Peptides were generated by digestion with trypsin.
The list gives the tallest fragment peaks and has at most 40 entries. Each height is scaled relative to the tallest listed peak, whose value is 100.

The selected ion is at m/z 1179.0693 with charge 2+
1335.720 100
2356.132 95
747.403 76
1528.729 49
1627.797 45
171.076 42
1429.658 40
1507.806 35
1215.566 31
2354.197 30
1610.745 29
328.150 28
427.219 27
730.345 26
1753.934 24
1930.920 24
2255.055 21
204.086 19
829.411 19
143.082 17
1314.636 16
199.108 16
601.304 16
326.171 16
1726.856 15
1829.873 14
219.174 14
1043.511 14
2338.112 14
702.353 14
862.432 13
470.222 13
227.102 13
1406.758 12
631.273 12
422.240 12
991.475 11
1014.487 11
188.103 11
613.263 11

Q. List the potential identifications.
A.
#1 TPEVTCVVVDVSHEDPEVQFK (0.99)

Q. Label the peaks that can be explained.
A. 199.108 -> b2 | 227.102 -> int(PE) | 326.171 -> int(PEV) | 328.150 -> b3 | 422.240 -> y3 | 427.219 -> b4 | 613.263 -> b6-H2O | 631.273 -> b6 | 702.353 -> a7 | 730.345 -> b7 | 747.403 -> y6 | 829.411 -> b8 | 862.432 -> y7 | 991.475 -> y8 | 1043.511 -> b10 | 1215.566 -> y10 | 1314.636 -> y11 | 1429.658 -> y12 | 1528.729 -> y13 | 1610.745 -> b15 | 1627.797 -> y14 | 1726.856 -> y15 | 1829.873 -> y16 | 1930.920 -> y17

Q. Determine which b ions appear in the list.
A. b2, b3, b4, b6, b7, b8, b10 and b15.

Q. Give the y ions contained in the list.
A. y3, y6, y7, y8, y10, y11, y12, y13, y14, y15, y16 and y17.